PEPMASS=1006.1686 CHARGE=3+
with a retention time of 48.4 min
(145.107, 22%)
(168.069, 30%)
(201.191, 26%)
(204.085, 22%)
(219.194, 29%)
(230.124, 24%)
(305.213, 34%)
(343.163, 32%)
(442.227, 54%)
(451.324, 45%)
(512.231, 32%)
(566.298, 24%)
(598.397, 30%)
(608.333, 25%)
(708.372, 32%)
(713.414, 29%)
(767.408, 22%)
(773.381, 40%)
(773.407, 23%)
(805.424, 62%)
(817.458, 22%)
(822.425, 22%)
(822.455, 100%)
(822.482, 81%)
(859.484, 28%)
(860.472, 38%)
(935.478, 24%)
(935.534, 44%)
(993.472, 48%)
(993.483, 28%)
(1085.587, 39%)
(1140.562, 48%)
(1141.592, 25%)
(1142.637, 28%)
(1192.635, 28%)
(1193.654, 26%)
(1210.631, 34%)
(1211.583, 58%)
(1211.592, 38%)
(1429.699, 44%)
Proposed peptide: [+304.2054]-TC[+57.0215]PAAMGFAFAAGTTDGPGAFDFK[+304.2054] (confidence 99%)
PTMs: an iTRAQ 8-plex tag on the N-terminus, carbamidomethylation on C2 and an iTRAQ 8-plex tag on K24
Chemical formula: C122[13C]14H202N32[15N]2O39S2
Theoretical neutral mass: 3015.4720 Da
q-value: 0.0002
Neutral mass: 3015.484 Da
Peaks accounted for:
805.424	b5
1211.583	b9
1140.562	b8
451.324	y1
1429.699	b11
1085.587	y7
860.472	y4
305.213	whole tag
598.397	y2
713.414	y3
1142.637	y8
993.483	b7
566.298	b2

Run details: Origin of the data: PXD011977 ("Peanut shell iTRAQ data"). The sample is from Arachis hypogaea. Conditions of this sample: run type: fraction series; material: shell; extract: high-pH reversed-phase peptide fraction; itraq channels: mixed treatment conditions. Proteins were digested with trypsin. The data come from TripleTOF 5600.